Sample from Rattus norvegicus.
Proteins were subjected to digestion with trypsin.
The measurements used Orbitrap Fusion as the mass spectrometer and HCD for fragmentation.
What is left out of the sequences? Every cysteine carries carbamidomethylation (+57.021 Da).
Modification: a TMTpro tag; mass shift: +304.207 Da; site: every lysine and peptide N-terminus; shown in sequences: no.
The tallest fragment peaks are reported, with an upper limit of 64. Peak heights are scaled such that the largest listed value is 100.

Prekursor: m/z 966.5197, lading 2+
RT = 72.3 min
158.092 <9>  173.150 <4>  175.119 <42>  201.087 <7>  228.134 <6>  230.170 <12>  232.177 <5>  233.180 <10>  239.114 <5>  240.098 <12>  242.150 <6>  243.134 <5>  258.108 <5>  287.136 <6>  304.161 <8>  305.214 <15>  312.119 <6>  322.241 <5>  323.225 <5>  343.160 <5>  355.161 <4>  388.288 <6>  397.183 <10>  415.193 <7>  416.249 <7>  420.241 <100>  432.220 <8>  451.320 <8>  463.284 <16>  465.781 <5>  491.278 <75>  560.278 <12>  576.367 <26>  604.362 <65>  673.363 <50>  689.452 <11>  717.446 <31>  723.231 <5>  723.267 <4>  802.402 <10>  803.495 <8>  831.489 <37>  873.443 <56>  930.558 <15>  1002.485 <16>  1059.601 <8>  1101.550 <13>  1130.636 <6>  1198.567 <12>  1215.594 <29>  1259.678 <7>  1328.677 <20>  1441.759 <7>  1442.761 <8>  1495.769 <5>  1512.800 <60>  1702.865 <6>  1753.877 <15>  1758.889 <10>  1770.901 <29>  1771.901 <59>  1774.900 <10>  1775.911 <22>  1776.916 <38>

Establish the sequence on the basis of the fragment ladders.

The precursor has m/z 966.5197 and charge 2+, which gives a neutral mass of 1931.025 Da.

With water plus a proton (19.018) as the starting point, the y ladder from the C-terminus reads:
y1 175.119: +156.101 = R
y2 304.161: +129.042 = E
y3 432.220: +128.059 = Q
y4 560.278: +128.058 = Q
y5 673.363: +113.085 = L/I
y6 802.402: +129.039 = E
y7 873.443: +71.041 = A
y8 1002.485: +129.042 = E
y9 1101.550: +99.065 = V
y10 1215.594: +114.044 = N
y11 1328.677: +113.083 = L/I
y12 1441.759: +113.082 = L/I
y13 1512.800: +71.041 = A
Mass difference, last y ion to MH+: 419.23 = D with the terminal +304.21

b ions, from the N-terminus, starting at a proton (1.007):
b1 420.241: +419.234 = D with the terminal +304.21
b2 491.278: +71.037 = A
b3 604.362: +113.084 = L/I
b4 717.446: +113.084 = L/I
b5 831.489: +114.043 = N
b6 930.558: +99.069 = V
b7 1059.601: +129.043 = E
b8 1130.636: +71.035 = A
b9 1259.678: +129.042 = E

The peptide comes out as DALLNVEAELQQER, calculated mass 1931.028 Da. The steps do not tell L from I, so the letters chosen there are not shown by the ladders.

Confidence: 99%
Labelled peaks:
420.241  b1
491.278  b2
604.362  b3
1512.800  y13
873.443  y7
673.363  y5
175.119  y1
831.489  b5
717.446  b4
1215.594  y10
576.367  a3
1328.677  y11
463.284  a2
1002.485  y8
930.558  b6
305.214  cleaved tag
1101.550  y9
1198.567  y10-NH3
560.278  y4
240.098  internal QE-H2O
689.452  a4
802.402  y6
158.092  y1-NH3
1059.601  b7
803.495  a5
432.220  y3
1442.761  y12 isotope
304.161  y2
1259.678  b9
1441.759  y12
415.193  y3-NH3
201.087  internal EA
242.150  internal LQ
287.136  y2-NH3
228.134  internal LN
1130.636  b8
343.160  internal NVE
1495.769  y13-NH3
258.108  internal QE
243.134  internal EL